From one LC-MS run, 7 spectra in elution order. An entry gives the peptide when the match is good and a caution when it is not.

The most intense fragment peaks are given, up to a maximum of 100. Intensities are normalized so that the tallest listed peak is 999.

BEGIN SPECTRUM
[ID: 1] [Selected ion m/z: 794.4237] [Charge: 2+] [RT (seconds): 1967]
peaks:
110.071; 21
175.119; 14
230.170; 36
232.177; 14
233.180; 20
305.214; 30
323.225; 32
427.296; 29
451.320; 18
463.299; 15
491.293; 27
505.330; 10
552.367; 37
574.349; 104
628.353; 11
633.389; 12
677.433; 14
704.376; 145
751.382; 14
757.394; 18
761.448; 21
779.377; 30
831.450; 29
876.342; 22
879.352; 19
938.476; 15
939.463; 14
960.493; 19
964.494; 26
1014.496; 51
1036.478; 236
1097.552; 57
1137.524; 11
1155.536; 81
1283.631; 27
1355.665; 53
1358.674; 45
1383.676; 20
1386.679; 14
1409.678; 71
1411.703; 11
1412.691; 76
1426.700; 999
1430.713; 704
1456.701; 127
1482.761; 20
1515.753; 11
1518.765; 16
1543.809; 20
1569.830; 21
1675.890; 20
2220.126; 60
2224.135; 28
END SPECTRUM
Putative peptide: [TMTpro]-WHEAADTK[TMTpro] and a sodium ion in place of a proton (+21.982 Da), position not fixed by the fragments (prob. 0.40)
Assigned peaks: 110.071 imm(H), 305.214 intact tag, 451.320 y1, 463.299 a1, 491.293 b1, 552.367 y2, 628.353 b2, 757.394 b3, 831.450 y5, 960.493 y6, 1036.478 b6, 1097.552 y7, 1137.524 b7

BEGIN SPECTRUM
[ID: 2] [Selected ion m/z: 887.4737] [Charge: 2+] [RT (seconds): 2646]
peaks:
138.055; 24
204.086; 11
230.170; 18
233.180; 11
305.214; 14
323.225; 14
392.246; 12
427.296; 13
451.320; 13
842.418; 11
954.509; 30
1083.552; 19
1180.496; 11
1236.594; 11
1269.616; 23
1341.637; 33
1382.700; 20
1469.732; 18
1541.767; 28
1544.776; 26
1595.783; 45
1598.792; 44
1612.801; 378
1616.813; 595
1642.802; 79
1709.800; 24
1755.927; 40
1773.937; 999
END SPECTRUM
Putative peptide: [TMTpro]-SLGEEAWHSK[TMTpro], carrying a sodium ion in place of a proton (+21.982 Da) at an undetermined site (prob. 0.40)
Assigned peaks: 305.214 intact tag, 392.246 b1, 451.320 y1, 842.418 b5, 1083.552 y6, 1236.594 b8, 1269.616 y8, 1382.700 y9, 1773.937 parent

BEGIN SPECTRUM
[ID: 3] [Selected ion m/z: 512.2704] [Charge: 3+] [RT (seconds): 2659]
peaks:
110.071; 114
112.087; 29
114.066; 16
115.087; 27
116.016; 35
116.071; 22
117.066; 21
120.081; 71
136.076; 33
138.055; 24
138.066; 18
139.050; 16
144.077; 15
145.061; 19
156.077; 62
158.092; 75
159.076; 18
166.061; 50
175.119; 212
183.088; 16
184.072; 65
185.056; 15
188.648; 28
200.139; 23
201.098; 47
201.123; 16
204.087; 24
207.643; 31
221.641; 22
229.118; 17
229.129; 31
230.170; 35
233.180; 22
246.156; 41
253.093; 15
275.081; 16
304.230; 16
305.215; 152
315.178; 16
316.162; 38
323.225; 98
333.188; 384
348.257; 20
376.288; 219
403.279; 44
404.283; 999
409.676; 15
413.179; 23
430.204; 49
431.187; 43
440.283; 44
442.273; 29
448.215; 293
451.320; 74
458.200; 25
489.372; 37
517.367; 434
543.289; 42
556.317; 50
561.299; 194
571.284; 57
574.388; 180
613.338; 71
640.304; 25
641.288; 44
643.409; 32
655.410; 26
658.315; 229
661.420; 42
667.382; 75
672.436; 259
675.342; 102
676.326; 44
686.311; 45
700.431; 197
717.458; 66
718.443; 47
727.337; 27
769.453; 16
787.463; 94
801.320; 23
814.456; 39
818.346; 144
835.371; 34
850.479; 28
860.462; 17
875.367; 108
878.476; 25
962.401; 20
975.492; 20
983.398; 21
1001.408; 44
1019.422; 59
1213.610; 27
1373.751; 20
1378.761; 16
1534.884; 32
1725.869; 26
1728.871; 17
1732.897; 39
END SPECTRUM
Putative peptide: [TMTpro]-VIGS[Dehydrated]GC[Carbamidomethyl]NLDSAR (prob. 0.80)
Assigned peaks: 112.087 imm(R-NH3), 158.092 y1-NH3, 159.076 SA internal, 166.061 GS[Dehydrated]G-H2O internal, 175.119 y1, 184.072 GS[Dehydrated]G internal, 201.123 LD-CO internal, 229.118 LD internal, 229.129 y2-NH3, 246.156 y2, 275.081 C[Carbamidomethyl]N internal, 305.215 intact tag, 315.178 y3-H2O, 316.162 y3-NH3, 333.188 y3, 376.288 a1, 404.283 b1, 409.676 y7-NH3++, 430.204 y4-H2O, 431.187 y4-NH3, 448.215 y4, 489.372 a2, 517.367 b2, 543.289 y5-H2O, 561.299 y5, 574.388 b3, 643.409 b4, 658.315 y6-NH3, 672.436 a5, 675.342 y6, 700.431 b5, 818.346 y7-NH3, 835.371 y7, 860.462 b6, 875.367 y8-NH3, 1001.408 y10-NH3

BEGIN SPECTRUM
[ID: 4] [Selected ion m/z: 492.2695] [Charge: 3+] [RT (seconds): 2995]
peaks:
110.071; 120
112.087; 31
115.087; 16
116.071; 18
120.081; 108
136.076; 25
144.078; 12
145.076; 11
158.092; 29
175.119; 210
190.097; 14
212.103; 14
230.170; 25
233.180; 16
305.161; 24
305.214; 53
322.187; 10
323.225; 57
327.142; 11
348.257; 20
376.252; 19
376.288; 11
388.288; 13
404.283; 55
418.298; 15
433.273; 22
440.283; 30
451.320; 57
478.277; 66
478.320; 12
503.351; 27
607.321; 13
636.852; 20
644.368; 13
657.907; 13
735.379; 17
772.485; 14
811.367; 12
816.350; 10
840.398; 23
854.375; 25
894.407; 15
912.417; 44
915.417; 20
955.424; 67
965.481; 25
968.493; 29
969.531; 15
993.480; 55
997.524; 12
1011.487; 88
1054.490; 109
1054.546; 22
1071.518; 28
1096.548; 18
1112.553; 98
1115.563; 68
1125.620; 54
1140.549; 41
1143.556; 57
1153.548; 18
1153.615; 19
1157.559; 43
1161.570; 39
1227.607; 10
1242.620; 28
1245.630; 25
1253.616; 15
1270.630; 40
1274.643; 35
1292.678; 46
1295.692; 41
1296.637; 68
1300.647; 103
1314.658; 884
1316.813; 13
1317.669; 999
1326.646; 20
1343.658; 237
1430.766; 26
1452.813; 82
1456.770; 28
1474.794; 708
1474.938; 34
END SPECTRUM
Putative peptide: no confident match

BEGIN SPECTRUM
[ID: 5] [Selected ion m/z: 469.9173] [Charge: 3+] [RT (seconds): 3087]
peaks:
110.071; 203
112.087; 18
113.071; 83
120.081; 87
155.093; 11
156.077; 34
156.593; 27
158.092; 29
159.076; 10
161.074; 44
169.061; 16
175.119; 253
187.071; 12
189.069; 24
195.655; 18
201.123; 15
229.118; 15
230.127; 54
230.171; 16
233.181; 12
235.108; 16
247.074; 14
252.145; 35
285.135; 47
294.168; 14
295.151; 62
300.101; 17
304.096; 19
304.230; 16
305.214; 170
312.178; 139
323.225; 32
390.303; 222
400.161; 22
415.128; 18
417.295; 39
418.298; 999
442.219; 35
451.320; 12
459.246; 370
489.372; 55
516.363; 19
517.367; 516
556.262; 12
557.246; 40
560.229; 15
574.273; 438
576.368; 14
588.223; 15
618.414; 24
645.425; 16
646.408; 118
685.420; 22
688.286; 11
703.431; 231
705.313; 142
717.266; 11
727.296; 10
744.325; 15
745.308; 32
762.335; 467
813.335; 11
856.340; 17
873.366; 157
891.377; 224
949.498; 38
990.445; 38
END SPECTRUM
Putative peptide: [TMTpro]-LVEGMDFHR (prob. 0.99)
Assigned peaks: 110.071 imm(H), 112.087 imm(R-NH3), 120.081 imm(F), 156.593 y2++, 158.092 y1-NH3, 159.076 EG-CO internal, 161.074 GM-CO internal, 169.061 EG-H2O internal, 175.119 y1, 187.071 EG internal, 189.069 GM internal, 201.123 VE-CO internal, 229.118 VE internal, 230.127 y3++, 247.074 MD internal, 285.135 FH internal, 294.168 y2-H2O, 295.151 y2-NH3, 304.096 GMD internal, 305.214 intact tag, 312.178 y2, 390.303 a1, 400.161 DFH internal, 418.298 b1, 442.219 y3-NH3, 459.246 y3, 489.372 a2, 517.367 b2, 556.262 y4-H2O, 557.246 y4-NH3, 574.273 y4, 618.414 a3, 646.408 b3, 685.420 b4-H2O, 688.286 y5-NH3, 703.431 b4, 705.313 y5, 744.325 y6-H2O, 745.308 y6-NH3, 762.335 y6, 873.366 y7-H2O, 891.377 y7, 949.498 b6, 990.445 y8

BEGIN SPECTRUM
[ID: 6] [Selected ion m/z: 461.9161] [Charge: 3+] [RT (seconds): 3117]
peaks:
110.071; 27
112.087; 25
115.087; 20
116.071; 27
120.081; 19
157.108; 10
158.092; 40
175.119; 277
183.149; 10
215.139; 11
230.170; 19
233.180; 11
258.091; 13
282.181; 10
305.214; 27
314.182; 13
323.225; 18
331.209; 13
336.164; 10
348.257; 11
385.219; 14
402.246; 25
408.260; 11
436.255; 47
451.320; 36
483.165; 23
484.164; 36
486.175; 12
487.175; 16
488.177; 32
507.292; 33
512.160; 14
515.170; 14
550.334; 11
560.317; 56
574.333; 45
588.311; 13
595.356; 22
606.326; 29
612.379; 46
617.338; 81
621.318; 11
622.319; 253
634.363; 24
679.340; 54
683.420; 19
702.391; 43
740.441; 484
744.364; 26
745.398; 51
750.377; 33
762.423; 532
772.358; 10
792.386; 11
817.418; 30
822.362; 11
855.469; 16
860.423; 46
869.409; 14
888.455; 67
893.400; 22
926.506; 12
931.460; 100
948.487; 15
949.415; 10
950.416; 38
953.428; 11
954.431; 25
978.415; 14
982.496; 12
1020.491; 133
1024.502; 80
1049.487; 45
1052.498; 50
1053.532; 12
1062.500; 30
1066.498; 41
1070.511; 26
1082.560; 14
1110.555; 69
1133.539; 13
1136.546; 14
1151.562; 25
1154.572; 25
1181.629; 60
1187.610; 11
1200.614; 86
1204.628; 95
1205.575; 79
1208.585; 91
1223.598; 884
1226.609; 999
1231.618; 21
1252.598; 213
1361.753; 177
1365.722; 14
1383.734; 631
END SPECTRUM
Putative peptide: [TMTpro]-MADGAPLAGVR and a sodium ion in place of a proton (+21.982 Da), position not fixed by the fragments (prob. 0.90)
Assigned peaks: 112.087 imm(R-NH3), 157.108 y1-H2O, 158.092 y1-NH3, 175.119 y1, 305.214 intact tag, 314.182 y3-NH3, 331.209 y3, 385.219 y4-NH3, 402.246 y4, 408.260 a1, 436.255 b1, 507.292 b2, 595.356 y6-NH3, 612.379 y6, 683.420 y7, 740.441 y8, 744.364 a5, 772.358 b5, 860.423 y9-NH3, 869.409 b6, 931.460 y10-NH3, 948.487 y10, 982.496 b7, 1053.532 b8, 1082.560 a9, 1110.555 b9, 1383.734 parent

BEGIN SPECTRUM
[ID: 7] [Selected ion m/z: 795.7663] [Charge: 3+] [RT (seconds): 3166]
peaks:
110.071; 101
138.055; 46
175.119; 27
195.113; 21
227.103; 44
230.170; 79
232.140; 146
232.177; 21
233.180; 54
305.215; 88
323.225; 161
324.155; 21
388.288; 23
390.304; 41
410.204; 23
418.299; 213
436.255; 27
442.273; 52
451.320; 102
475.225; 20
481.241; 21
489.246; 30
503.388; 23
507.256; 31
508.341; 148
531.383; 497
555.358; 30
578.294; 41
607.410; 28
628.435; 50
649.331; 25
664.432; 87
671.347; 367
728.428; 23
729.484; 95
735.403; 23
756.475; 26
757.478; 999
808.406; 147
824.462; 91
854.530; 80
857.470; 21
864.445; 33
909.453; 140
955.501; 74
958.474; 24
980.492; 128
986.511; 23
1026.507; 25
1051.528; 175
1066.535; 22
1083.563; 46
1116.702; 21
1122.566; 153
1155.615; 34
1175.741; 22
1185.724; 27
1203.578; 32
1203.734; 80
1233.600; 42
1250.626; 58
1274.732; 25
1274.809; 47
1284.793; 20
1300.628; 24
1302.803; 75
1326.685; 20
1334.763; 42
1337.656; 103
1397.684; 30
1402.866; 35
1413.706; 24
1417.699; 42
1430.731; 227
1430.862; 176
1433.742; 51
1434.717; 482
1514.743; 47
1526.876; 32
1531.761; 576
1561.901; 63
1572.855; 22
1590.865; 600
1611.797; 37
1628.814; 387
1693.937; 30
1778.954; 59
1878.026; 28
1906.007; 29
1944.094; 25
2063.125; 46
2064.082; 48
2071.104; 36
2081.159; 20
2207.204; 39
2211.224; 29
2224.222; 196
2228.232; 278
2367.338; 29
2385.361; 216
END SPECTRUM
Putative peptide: [TMTpro]-LLPEPPPSQAAATHPVQN[Deamidated]GR (prob. 0.98)
Assigned peaks: 110.071 imm(H), 175.119 y1, 195.113 PP internal, 227.103 PE internal, 232.140 y2, 305.215 intact tag, 324.155 PEP internal, 390.304 a1, 410.204 PPSQ internal, 418.299 b1, 475.225 y4, 481.241 PPSQA internal, 503.388 a2, 507.256 PPPSQ internal, 531.383 b2, 578.294 PPPSQA internal, 628.435 b3, 671.347 y6, 729.484 a4, 757.478 b4, 808.406 y7, 854.530 b5, 909.453 y8, 980.492 y9, 1051.528 y10, 1122.566 y11, 1233.600 y12-NH3, 1250.626 y12, 1334.763 b10, 1337.656 y13, 1434.717 y14, 1514.743 y15-NH3, 1531.761 y15, 1611.797 y16-NH3, 1628.814 y16

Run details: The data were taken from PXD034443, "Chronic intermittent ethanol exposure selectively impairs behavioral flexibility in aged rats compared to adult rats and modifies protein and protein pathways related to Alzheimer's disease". The specimen is from Rattus norvegicus. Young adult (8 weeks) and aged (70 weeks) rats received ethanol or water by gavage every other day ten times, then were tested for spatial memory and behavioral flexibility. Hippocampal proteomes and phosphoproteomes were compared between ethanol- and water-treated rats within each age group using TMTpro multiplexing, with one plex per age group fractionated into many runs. The sample: material: hippocampus; time: aged (70 weeks old at start); tmt mix: ethanol gavage and water gavage rats; fraction: 1. Protease for the digest: trypsin. The peptides were measured on Q Exactive HF.